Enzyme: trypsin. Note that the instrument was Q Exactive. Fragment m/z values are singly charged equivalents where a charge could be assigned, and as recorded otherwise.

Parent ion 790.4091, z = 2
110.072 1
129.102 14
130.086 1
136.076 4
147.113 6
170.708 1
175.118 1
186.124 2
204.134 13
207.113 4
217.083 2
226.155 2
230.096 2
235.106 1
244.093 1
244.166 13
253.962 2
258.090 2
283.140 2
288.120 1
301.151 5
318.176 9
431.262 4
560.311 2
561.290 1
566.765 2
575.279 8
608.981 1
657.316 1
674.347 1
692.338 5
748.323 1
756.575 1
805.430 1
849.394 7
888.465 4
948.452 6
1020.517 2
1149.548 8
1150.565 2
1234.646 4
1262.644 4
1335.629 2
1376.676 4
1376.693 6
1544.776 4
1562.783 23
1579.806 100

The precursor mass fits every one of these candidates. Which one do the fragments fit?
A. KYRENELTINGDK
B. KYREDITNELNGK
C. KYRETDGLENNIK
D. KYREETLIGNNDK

KYREDITNELNGK, option B.

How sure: confident, 99%
Identified fragments: y1-H2O+ = 129.102, y1-NH3+ = 130.086, Imm-Y = 136.076, y1+ = 147.113, y2-H2O+ = 186.124, y2+ = 204.134, y3-NH3+ = 301.151, y3+ = 318.176, y4+ = 431.262, y5+ = 560.311, b9-NH3++ = 566.765, b9++ = 575.279, y6-NH3+ = 657.316, y6+ = 674.347, b5+ = 692.338, b6+ = 805.430, y8+ = 888.465, b8+ = 1020.517, b9+ = 1149.548, a10+ = 1234.646, b10+ = 1262.644, b11+ = 1376.676, precursor+ = 1579.806